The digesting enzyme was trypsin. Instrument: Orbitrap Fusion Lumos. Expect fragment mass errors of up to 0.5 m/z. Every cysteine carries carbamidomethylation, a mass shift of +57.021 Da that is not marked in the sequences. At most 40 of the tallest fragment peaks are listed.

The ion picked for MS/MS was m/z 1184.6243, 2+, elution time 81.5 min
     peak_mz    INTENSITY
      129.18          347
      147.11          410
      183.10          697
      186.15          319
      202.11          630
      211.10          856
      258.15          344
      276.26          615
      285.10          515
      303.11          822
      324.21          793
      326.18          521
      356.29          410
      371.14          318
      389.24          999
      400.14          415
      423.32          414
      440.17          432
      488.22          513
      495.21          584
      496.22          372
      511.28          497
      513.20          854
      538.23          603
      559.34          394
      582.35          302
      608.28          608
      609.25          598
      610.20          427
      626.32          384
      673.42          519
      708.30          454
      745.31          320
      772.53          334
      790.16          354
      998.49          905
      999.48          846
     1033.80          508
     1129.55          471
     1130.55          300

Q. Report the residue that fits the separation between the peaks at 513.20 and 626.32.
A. Subtraction gives 113.12, which matches the residue mass of leucine or isoleucine (L/I) (113.08).

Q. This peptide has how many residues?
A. 22 residues long.

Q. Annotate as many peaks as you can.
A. y3 = 389.24, y9 = 998.49, b5 = 513.20, b3 = 303.11, b2 = 202.11, y2 = 276.26, b6-18 = 608.28, b5-18 = 495.21, y6 = 673.42, b3-18 = 285.10, y4 = 488.22, y19(2+) = 1033.80, y10 = 1129.55, b4 = 400.14, y1 = 147.11, y5 = 559.34, b6 = 626.32, y7 = 772.53, y10 13C = 1130.55

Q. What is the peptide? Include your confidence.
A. SNTPIIVDGKDVMPEVNAVLEK
Probability: 99%

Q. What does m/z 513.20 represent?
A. Peak at m/z 513.20, assigned b5: the first 5 residues (SNTPI), charge 1+.

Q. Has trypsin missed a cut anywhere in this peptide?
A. The missed-cleavage count is 1, with no cut after K10.